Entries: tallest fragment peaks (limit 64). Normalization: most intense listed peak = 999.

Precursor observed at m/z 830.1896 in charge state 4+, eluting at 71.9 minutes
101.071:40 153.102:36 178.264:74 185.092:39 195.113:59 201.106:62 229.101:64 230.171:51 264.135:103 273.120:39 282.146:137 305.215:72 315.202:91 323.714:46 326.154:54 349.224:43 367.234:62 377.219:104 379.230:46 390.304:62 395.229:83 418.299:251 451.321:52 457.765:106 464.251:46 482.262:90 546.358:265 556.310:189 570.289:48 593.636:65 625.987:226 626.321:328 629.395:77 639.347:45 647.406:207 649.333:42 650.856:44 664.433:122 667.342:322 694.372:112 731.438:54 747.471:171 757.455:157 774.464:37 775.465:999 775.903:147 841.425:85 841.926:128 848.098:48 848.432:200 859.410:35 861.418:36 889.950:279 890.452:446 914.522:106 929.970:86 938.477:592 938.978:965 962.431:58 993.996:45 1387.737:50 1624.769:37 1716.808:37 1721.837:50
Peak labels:
451.32 y1
914.52 y4
457.77 y4++
650.86 y8++
1387.74 y9
694.37 y9++
775.90 y10++
841.43 y11++
889.95 y12++
593.64 y12+++
938.48 y13++
625.99 y13+++
848.10 y20+++
418.30 b1
546.36 b2
647.41 b3
775.47 b4
929.97 y13-NH3++
994.00 y14-NH3++
629.40 b3-H2O
757.46 b4-H2O
390.30 a1
747.47 a4
185.09 PS internal
195.11 PP internal
201.11 PM-CO internal
229.10 PM internal
264.14 PPS-H2O internal
273.12 SGQ internal
282.15 PPS internal
326.15 PPM internal
395.23 PPSL internal
482.26 PPSLS internal
570.29 PSLSGQ internal
101.07 imm(Q)
305.22 whole tag
626.32 y13+++ 13C
841.93 y11++ 13C
848.43 y20+++ 13C
890.45 y12++ 13C
938.98 y13++ 13C
Proposed peptide: (tmtpro)-LQTQPPSLSGQPPMYSGTLDC(cam)FRK(tmtpro) picked at isotope +1, probability 85%
Calculated monoisotopic mass: 3315.7241 Da
Share of listed intensity explained: 81%
Organism: Mus musculus
Measured neutral mass: 3316.729 Da (M+1 peak)

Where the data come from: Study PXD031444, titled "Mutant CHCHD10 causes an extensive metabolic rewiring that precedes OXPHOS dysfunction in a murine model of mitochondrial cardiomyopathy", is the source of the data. The biological material was derived from Mus musculus. Experimental condition: material: heart. The proteins were cleaved with trypsin. MS instrument: Orbitrap Fusion Lumos | fragmentation: HCD.